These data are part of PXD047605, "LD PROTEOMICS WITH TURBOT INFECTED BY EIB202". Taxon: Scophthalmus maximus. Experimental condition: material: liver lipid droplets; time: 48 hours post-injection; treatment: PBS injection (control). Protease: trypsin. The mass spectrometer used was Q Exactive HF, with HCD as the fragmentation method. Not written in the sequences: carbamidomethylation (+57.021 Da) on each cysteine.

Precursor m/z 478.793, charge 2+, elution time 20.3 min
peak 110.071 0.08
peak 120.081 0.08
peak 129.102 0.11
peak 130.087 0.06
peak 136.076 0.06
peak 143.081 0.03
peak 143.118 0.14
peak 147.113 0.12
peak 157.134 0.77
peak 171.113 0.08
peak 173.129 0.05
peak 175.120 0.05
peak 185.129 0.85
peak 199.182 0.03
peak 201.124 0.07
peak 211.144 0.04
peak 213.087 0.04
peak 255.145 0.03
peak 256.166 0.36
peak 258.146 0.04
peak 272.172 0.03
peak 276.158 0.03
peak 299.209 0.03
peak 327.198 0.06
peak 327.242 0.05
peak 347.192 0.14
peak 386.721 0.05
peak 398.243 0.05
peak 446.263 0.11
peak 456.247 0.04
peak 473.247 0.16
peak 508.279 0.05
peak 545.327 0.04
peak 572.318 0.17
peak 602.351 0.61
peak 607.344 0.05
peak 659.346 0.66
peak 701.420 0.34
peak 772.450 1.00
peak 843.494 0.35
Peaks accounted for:
147.113: y1 +K
276.158: y2 +E
347.192: y3 +A
446.263: y4 +V
545.327: y5 +V
602.351: y6 +G
701.420: y7 +V
772.450: y8 +A
843.494: y9 +A
185.129: b2 +LA
256.166: b3 +A
129.102: y1-H2O
130.087: y1-NH3
258.146: y2-H2O
157.134: a2
143.081: internal-AA
143.118: internal-AV-CO
171.113: internal-AV
Plausible peptides:
1) LAAVGVVAEK - 0.99
Formula: C43H77N11O13
Backbone bonds with an ion: 9 of 9
Order not fixed by the main ion series: none